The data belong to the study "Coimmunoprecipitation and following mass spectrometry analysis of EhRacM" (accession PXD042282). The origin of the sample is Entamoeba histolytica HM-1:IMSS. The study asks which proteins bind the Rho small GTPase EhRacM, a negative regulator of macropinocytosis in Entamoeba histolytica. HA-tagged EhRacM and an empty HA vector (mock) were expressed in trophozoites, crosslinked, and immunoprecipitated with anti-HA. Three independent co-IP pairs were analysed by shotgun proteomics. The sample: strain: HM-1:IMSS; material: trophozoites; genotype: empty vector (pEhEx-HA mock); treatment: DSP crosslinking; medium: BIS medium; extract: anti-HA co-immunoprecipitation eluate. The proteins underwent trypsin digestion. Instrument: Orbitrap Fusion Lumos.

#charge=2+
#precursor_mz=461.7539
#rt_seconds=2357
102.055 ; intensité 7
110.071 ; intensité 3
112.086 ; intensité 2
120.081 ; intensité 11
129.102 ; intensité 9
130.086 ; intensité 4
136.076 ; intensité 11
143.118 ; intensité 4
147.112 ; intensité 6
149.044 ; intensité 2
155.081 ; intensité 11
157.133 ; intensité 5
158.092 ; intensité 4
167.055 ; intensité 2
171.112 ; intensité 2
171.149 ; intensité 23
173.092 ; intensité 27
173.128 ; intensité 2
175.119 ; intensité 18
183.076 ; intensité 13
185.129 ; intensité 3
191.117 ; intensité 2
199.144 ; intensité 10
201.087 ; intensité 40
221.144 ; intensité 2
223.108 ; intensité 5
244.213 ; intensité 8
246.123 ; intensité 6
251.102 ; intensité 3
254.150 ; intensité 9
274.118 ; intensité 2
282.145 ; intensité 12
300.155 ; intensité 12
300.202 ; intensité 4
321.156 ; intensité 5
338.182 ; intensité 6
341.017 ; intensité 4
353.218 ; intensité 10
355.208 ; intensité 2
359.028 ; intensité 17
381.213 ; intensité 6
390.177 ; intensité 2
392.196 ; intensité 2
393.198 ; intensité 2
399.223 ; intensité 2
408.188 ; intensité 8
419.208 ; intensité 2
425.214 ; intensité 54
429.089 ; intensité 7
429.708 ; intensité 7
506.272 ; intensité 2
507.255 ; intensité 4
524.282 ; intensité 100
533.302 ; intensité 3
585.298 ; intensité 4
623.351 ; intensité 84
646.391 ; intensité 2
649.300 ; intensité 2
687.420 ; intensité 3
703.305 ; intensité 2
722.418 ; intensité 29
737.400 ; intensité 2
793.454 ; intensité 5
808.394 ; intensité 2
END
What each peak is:
- y1, 175.119
- y2, 338.182
- y3, 425.214
- y4, 524.282
- y5, 623.351
- y6, 722.418
- y7, 793.454
- b2, 201.087
- b3, 300.155
- b4, 399.223
- y1-NH3, 158.092
- y2-NH3, 321.156
- y3-NH3, 408.188
- y4-H2O, 506.272
- y4-NH3, 507.255
- b2-H2O, 183.076
- b3-H2O, 282.145
- b4-H2O, 381.213
- a1, 102.055
- a2, 173.092
- internal AV-CO, 143.118
- internal AV, 171.112
- internal VV-CO, 171.149
- internal VV, 199.144
- internal SY-CO, 223.108
- internal SY, 251.102
- Imm-R-NH3, 112.086
- Imm-Y, 136.076
Leading candidate: EAVVVSYR
Match probability: 99%
Modifications: none
Precursor error: +1.4 ppm
Cleavages seen: 7 of 7
Protein match: Enhancer binding protein 2 (EBP2), putative (EHI_056380, C4M6Y8)
Protein positions: 156-163
Species: Entamoeba histolytica
Measured neutral mass: 921.493 Da
Order taken from the database: none